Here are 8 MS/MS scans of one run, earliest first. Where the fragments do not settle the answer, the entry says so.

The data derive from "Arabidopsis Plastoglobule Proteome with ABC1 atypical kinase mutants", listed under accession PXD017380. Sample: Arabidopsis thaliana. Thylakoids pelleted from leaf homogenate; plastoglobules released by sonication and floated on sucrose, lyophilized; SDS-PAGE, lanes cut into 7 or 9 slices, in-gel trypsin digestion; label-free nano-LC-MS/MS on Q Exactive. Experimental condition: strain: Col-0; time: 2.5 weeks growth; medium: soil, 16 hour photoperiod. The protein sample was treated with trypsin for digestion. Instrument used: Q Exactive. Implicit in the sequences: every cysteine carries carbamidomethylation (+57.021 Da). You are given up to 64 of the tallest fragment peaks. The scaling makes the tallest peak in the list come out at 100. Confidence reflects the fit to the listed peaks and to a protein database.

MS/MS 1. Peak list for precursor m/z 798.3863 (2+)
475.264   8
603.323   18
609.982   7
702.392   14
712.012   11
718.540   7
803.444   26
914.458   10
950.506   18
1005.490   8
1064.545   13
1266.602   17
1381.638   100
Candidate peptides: {"TIDSDNFTVQNSVR": 0.99}
Modified residues: none | Calculated mass: 1594.7587 Da | Intensity explained: 83% | Cleavages seen: 8 of 13 | Cleavage: one end was not made by the enzyme
Fragment matches: y4 475.264, y5 603.323, y6 702.392, y7 803.444, y8 950.506, y9 1064.545, y11 1266.602, y12 1381.638

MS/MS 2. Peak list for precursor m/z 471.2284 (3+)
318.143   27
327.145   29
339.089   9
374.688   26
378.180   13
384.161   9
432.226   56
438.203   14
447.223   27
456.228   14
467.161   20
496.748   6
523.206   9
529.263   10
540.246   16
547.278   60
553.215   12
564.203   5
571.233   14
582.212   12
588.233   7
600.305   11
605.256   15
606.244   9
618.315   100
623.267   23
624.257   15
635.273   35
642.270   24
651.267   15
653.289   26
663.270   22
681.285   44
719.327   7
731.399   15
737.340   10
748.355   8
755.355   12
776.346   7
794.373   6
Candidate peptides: {"EGQSVGVIADGIDK with an aluminium ion in place of three protons (+23.958 Da); the site is not settled": 0.40}
Fragment matches: b3 339.089, y5-H2O 529.263, y5 547.278, b6-H2O 564.203, b6 582.212, y6-H2O 600.305, y6 618.315, a7 653.289, b7-H2O 663.270, b7 681.285, y7 731.399, b8 794.373

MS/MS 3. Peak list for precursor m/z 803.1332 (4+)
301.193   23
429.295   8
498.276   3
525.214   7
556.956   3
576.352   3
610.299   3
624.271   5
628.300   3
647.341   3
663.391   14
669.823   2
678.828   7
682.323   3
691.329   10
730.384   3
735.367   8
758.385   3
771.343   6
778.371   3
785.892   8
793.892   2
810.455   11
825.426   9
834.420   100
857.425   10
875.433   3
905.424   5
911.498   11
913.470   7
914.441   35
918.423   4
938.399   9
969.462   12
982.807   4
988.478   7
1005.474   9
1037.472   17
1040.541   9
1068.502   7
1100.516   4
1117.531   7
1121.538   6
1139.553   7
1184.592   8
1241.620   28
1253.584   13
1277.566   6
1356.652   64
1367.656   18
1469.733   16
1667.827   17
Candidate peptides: {"TYMEVKGTGTANQCPTIDGGSETFSFKPGK selected as M+1": 0.99}
Modified residues: only the fixed ones | Calculated mass: 3207.4853 Da | Intensity explained: 72% | Cleavages seen: 17 of 29 | Species: Arabidopsis thaliana
Fragment matches: y5 576.352, b5 624.271, y6 663.391, y13-H2O^2+ 669.823, y13^2+ 678.828, b13-H2O^2+ 682.323, b13^2+ 691.329, y14^2+ 735.367, b14^2+ 771.343, y15^2+ 785.892, y7 810.455, y16-H2O^2+ 825.426, y16^2+ 834.420, y17-H2O^2+ 905.424, y8 911.498, y17^2+ 914.441, b17-NH3^2+ 918.423, y18-H2O^2+ 969.462, y9 1040.541, b10 1068.502, y21^2+ 1121.538, b11 1139.553, y11 1184.592, y12 1241.620, b12 1253.584, y13 1356.652, y14 1469.733, y16 1667.827

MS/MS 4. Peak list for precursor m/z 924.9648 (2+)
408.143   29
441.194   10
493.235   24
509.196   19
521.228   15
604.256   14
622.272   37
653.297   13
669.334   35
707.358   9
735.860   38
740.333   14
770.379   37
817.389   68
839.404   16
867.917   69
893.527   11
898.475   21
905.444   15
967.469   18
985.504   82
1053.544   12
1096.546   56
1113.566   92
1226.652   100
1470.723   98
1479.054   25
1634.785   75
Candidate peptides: {"LTYDEIQSKTYMEVK selected as M+1": 0.99}
Modified residues: none | Calculated mass: 1846.9023 Da | Intensity explained: 77% | Cleavages seen: 10 of 14
Fragment matches: internal-YDE 408.143, b4 493.235, internal-YDEI 521.228, b5-H2O 604.256, b5 622.272, y5 669.334, y12^2+ 735.860, y6 770.379, y13^2+ 817.389, y14^2+ 867.917, y7 898.475, y8 985.504, y9-NH3 1096.546, y9 1113.566, y10 1226.652, y12 1470.723

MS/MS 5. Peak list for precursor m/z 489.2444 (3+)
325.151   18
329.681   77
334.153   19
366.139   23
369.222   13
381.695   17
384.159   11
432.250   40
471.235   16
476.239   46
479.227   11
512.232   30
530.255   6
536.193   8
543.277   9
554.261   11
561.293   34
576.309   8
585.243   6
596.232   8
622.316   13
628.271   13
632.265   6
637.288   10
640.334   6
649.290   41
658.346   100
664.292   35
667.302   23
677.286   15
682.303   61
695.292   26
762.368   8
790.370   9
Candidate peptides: unidentified

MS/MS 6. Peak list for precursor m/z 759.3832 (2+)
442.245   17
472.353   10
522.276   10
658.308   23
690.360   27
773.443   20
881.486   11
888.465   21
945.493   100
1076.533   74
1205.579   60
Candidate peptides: {"ALQEMGN[Deamidated]GEDLLVK": 0.90}
Modified residues: deamidation on N7 | Calculated mass: 1516.7443 Da | Intensity explained: 76% | Cleavages seen: 6 of 13
Fragment matches: y4 472.353, y7 773.443, y8 888.465, y9 945.493, y10 1076.533, y11 1205.579

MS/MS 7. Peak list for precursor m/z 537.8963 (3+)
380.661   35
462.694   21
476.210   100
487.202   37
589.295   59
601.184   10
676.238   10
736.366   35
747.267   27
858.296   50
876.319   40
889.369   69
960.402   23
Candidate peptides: {"QFNDFAEFLGDER with an aluminium ion in place of three protons (+23.958 Da); the site is not settled": 0.40}
Fragment matches: y4 476.210, b4-H2O 487.202, y5 589.295, y6 736.366, b7-H2O 858.296, b7 876.319, y7 889.369, y8 960.402

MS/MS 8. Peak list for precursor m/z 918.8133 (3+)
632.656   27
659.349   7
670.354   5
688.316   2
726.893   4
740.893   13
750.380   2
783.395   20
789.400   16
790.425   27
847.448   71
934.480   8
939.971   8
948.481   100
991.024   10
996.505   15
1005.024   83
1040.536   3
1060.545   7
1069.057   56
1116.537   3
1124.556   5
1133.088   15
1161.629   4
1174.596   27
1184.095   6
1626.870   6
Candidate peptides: {"YELEAFEESIIKKP[Oxidation]SDLKEQDVK": 0.35}
Fragment matches: b14^2+ 847.448, b16-NH3^2+ 939.971, b16^2+ 948.481, b17-NH3^2+ 996.505, b17^2+ 1005.024, b18-NH3^2+ 1060.545, b18^2+ 1069.057, y10 1174.596